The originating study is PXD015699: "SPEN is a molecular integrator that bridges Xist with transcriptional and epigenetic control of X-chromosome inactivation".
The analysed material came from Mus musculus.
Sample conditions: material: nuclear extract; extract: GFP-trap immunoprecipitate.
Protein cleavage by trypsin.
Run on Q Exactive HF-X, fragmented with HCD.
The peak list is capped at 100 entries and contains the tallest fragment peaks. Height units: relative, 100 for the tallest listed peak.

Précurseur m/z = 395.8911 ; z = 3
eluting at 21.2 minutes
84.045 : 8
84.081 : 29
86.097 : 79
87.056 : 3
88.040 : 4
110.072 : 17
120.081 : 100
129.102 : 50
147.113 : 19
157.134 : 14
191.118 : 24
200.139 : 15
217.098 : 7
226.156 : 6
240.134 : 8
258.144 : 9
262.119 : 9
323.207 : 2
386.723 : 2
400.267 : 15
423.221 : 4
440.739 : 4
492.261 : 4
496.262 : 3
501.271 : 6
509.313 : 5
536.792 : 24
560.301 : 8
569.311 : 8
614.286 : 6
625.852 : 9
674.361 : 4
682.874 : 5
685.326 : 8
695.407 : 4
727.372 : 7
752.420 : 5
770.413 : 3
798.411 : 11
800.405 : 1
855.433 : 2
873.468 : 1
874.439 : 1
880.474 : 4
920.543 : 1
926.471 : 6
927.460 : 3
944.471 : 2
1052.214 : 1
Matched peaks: 147.113 -> y1+ +K, 501.271 -> y8++, 536.792 -> y9++ +A, 727.372 -> b6+, 798.411 -> b7+ +A, 129.102 -> y1-H2O+, 258.144 -> y2-NH3+, 492.261 -> y8-H2O++, 157.134 -> a2+, 770.413 -> a7+, 84.045 -> E-H2O immonium, 84.081 -> K-NH3 immonium, 86.097 -> L/I immonium
Peptide candidates:
  LAQREEALQK 0.99
PTMs: none; Calculated monoisotopic mass: 1184.6513 Da; Error: +0.1 ppm; Share of listed intensity explained: 46%; Bonds covered: 5 of 9; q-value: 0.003; Residues whose order the peaks leave open: Q3-E6, L8-Q9